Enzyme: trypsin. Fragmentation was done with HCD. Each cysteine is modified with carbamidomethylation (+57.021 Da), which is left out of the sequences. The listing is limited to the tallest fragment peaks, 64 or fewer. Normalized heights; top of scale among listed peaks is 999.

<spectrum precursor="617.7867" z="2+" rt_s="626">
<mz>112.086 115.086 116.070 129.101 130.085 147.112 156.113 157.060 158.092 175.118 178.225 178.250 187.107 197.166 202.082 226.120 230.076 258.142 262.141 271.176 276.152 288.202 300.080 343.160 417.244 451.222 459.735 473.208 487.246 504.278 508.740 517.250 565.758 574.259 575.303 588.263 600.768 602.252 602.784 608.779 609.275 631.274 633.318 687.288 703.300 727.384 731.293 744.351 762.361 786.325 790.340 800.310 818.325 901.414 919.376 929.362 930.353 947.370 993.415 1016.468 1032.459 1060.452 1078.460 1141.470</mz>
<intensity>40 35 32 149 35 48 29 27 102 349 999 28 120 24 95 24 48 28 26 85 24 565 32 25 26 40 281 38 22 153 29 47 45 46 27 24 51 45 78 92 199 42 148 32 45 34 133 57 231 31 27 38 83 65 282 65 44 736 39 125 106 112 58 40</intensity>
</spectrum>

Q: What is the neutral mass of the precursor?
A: The calculation (m/z − 1.00728) × 2 returns 1233.559 Da.

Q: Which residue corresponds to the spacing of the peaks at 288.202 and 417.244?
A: Delta = 129.042; match: glutamate (E) (residue mass 129.043).

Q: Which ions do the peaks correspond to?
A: 112.086 imm(R-NH3), 158.092 y1-NH3, 175.118 y1, 202.082 b2, 230.076 internal ND, 271.176 y2-NH3, 288.202 y2, 300.080 b3-NH3, 417.244 y3, 451.222 y7-NH3++, 459.735 y7++, 473.208 b4, 487.246 y4-NH3, 504.278 y4, 508.740 y8-NH3++, 517.250 y8++, 565.758 y9-NH3++, 574.259 a5, 602.252 b5, 608.779 p-H2O++, 609.275 p-NH3++, 633.318 y5, 703.300 a6, 731.293 b6, 744.351 y6-H2O, 762.361 y6, 800.310 b7-H2O, 818.325 b7, 919.376 a8, 929.362 b8-H2O, 947.370 b8, 1016.468 y8-NH3, 1032.459 a9, 1060.452 b9

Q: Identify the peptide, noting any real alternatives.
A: {"SNDREESELR": "99%"}

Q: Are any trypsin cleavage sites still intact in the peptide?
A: Missed sites: 1, after R4.

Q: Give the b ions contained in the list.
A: b2, b4, b5, b6, b7, b8 and b9.

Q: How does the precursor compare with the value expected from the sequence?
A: A theoretical m/z of 617.7866 puts the error at +0.2 ppm.

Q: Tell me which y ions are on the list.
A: y1, y2, y3, y4, y5, y6, y7 and y8.